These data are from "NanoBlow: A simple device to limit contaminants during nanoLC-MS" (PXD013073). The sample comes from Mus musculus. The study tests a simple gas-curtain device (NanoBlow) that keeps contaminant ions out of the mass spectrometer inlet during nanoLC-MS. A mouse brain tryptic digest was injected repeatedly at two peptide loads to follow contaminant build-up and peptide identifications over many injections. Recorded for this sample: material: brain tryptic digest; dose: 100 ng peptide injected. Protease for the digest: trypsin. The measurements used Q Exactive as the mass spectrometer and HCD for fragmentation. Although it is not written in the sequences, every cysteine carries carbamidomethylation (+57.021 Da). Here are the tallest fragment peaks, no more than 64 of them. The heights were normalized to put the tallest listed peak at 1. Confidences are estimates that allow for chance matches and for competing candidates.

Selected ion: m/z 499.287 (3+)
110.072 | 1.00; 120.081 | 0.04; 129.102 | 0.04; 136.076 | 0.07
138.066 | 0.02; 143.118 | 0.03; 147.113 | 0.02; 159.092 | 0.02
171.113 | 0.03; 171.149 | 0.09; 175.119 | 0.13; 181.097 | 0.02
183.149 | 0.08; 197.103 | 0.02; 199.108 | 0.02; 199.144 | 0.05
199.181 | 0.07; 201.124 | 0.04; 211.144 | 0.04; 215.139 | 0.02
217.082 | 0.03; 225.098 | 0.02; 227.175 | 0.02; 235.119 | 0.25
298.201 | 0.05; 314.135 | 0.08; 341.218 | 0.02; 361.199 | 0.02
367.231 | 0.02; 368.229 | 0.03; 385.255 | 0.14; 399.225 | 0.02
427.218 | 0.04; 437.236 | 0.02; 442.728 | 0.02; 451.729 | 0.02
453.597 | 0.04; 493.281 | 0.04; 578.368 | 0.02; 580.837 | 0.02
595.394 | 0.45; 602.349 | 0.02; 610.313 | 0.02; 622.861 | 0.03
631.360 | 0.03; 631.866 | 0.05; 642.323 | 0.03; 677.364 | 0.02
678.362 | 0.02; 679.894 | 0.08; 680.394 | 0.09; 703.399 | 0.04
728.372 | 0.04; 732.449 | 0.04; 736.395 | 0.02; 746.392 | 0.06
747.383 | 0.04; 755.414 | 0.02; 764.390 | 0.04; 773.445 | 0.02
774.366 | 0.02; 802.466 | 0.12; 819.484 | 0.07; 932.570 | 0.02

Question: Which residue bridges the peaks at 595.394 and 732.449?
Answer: The step is 137.055; histidine (H) has residue mass 137.059 and matches it.

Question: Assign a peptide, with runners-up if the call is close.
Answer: HPTDLLSHPLPLR, 0.99

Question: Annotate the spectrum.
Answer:
175.119,y1
385.255,y3
595.394,y5
298.201,y5^2
732.449,y6
819.484,y7
932.570,y8
580.837,y10^2
631.360,y11^2
679.894,y12^2
453.597,y12^3
235.119,b2
677.364,b6
764.390,b7
368.229,y3-17
578.368,y5-17
802.466,y7-17
622.861,y11-17^2
746.392,b7-18
736.395,a7
493.281,precursor-18^3
171.113,internal PT-28
181.097,internal PT-18
183.149,internal PL-28
197.103,internal SH-28
199.108,internal PT
199.181,internal LL-28
201.124,internal LS
211.144,internal PL
217.082,internal TD
225.098,internal SH
227.175,internal LL
314.135,internal PTD
427.218,internal PTDL
110.072,H immonium
631.866,y11^2 M+1
680.394,y12^2 M+1